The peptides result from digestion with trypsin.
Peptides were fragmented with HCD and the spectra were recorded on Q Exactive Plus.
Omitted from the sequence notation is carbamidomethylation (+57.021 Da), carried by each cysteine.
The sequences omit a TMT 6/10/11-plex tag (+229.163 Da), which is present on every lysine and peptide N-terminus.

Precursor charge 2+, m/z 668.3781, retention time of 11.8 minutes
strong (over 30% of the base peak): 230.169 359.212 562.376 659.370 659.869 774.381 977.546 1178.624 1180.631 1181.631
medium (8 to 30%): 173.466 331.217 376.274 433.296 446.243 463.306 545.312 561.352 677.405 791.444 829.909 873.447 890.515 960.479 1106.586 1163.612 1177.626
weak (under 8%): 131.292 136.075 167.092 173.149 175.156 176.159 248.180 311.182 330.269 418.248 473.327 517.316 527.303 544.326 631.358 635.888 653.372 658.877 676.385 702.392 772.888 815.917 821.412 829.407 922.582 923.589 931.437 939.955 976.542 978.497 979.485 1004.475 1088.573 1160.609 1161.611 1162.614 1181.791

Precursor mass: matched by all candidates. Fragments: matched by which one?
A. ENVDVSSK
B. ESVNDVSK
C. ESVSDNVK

B; ESVNDVSK.

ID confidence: 0.99
Interpreted peaks: {"376.274": "y1", "463.306": "y2", "562.376": "y3", "677.405": "y4", "791.444": "y5", "890.515": "y6", "977.546": "y7", "359.212": "b1", "446.243": "b2", "545.312": "b3", "774.381": "b5", "873.447": "b6", "960.479": "b7", "527.303": "b3-H2O", "331.217": "a1", "418.248": "a2", "517.316": "a3", "659.370": "prec-H2O++", "659.869": "prec-NH3++", "230.169": "intact tag"}